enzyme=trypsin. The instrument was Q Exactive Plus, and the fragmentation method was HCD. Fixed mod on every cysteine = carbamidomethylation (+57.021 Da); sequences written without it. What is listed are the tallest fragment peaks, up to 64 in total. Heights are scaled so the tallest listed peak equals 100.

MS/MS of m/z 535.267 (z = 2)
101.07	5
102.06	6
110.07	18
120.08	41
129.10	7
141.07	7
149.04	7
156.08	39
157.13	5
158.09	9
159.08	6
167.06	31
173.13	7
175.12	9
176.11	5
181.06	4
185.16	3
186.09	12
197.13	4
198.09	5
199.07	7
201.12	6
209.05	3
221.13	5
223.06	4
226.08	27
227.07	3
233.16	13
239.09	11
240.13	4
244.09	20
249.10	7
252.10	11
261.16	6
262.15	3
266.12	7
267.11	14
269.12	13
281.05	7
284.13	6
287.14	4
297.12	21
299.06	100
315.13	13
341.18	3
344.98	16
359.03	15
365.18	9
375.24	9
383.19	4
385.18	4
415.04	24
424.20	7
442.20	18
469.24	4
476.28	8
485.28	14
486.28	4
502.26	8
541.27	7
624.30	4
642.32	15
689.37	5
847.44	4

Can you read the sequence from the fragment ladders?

The neutral mass of the precursor (m/z 535.267, 2+) is 1068.519 Da.

y series from the C-terminal end, starting value H2O + H+ (19.018):
y1 156.08: +137.06 = H
y2 284.13: +128.05 = Q
y3 385.18: +101.05 = T
y4 442.20: +57.02 = G
y5 541.27: +99.07 = V
y6 642.32: +101.05 = T
From the end of the y ladder to the whole peptide (MH+): 427.21 = an unresolved gap

For the b series, read from the N-terminus and start from a proton (1.007):
b2 244.09: +243.08 = a gap that fits D + Q, or E + N, or G + W (order open)
b3 315.13: +71.04 = A

From b 315.13, y 642.32 and the neutral mass: 113.08 = L/I

That gives (243.08 Da)ALTVGTQH; these steps do not settle the rest. Any L could be I.

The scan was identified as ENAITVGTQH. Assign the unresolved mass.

- EN: calculated 243.086, observed 243.08
Peptide mass: 1068.520 Da (calculated).

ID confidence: 99%
Ion assignments:
156.08	y1
226.08	b2-H2O
297.12	b3-H2O
244.09	b2
110.07	Imm-H
442.20	y4
642.32	y6
267.11	y2-NH3
315.13	b3
541.27	y5
424.20	y4-H2O
266.12	y2-H2O
284.13	y2
102.06	a1
101.07	Imm-Q
385.18	y3
624.30	y6-H2O
287.14	a3
227.07	b2-NH3